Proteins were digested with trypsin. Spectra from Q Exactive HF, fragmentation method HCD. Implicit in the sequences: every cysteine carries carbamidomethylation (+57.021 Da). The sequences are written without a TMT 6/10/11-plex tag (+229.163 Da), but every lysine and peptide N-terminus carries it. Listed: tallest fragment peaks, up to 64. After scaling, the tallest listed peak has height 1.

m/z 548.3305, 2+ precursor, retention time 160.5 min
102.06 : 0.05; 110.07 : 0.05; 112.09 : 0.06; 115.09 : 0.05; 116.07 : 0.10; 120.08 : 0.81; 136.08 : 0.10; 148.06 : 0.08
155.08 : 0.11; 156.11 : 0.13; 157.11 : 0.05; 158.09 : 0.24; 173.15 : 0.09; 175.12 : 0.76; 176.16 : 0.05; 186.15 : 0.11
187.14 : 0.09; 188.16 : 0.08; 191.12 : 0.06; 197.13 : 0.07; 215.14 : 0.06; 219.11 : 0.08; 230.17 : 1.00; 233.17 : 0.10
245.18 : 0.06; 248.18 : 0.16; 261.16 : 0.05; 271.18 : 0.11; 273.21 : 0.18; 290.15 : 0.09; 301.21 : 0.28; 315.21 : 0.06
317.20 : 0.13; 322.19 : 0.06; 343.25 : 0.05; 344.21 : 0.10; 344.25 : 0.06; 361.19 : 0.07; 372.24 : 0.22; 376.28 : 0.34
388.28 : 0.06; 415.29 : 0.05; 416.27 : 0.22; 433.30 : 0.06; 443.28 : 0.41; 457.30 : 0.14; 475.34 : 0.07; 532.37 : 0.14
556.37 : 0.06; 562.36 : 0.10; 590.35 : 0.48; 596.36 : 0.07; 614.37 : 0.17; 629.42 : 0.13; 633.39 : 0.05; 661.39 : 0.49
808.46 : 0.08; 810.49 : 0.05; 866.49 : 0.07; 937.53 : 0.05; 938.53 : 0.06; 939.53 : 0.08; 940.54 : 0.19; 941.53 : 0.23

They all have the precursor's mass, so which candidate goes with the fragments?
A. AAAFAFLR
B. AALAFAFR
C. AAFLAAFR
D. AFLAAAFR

It's A: AAAFAFLR. Matched b and y ions per candidate: 7 for A, 5 for B, 4 for C and 3 for D.

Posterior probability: 99%
Peak labels: 112.09 -> imm(R-NH3), 120.08 -> imm(F), 157.11 -> y1-H2O, 158.09 -> y1-NH3, 175.12 -> y1, 191.12 -> int. AF-CO, 219.11 -> int. AF, 230.17 -> intact tag, 233.17 -> int. FL-CO, 261.16 -> int. FL, 271.18 -> y2-NH3, 273.21 -> a1, 290.15 -> int. AAF, 301.21 -> b1, 344.25 -> a2, 361.19 -> int. AAFA, 372.24 -> b2, 415.29 -> a3, 443.28 -> b3, 562.36 -> a4, 590.35 -> b4, 633.39 -> a5, 661.39 -> b5, 808.46 -> b6